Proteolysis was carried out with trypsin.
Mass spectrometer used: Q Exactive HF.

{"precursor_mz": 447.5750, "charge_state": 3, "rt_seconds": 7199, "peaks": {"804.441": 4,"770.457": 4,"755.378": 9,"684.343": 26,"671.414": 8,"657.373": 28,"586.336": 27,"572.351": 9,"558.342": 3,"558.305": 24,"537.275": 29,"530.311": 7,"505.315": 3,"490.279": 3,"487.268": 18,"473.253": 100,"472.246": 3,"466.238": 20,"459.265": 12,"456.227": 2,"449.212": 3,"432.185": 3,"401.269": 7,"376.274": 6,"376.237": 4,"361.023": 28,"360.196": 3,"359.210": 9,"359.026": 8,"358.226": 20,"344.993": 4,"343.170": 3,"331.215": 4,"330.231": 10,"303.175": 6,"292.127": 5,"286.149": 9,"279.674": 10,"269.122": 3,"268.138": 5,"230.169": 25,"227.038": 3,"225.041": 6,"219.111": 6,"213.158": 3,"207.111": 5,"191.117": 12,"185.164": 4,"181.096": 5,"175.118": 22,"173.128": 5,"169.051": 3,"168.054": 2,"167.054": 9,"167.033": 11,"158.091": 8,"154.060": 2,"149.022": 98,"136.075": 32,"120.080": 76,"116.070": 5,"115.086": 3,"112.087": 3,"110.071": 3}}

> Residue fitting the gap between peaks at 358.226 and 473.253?
A difference of 115.027 is observed; it matches aspartate (D), residue mass 115.027.

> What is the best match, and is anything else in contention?
1) [TMT6plex]-QDIAFAYQR | 99%

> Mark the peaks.
immonium R-NH3 (112.087), immonium F (120.080), immonium Y (136.075), y1-NH3 (158.091), y1 (175.118), int. AF-CO (191.117), int. AF (219.111), cleaved tag (230.169), y2-NH3 (286.149), int. YQ (292.127), y2 (303.175), a1 (330.231), b1 (358.226), y3-NH3 (449.212), b2-NH3 (456.227), y3 (466.238), b2 (473.253), y4 (537.275), a3 (558.342), b3 (586.336), b4 (657.373), y5 (684.343), y6 (755.378), b5 (804.441)

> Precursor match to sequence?
The error is -4.1 ppm relative to the theoretical m/z of 447.5769.

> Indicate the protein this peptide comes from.
Annexin A2 (Anxa2, P07356, Mus musculus), residues 69 to 77; the same sequence is also encoded elsewhere (other genes: 1).

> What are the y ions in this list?
y1, y2, y3, y4, y5 and y6.

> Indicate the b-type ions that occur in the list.
b1, b2, b3, b4 and b5.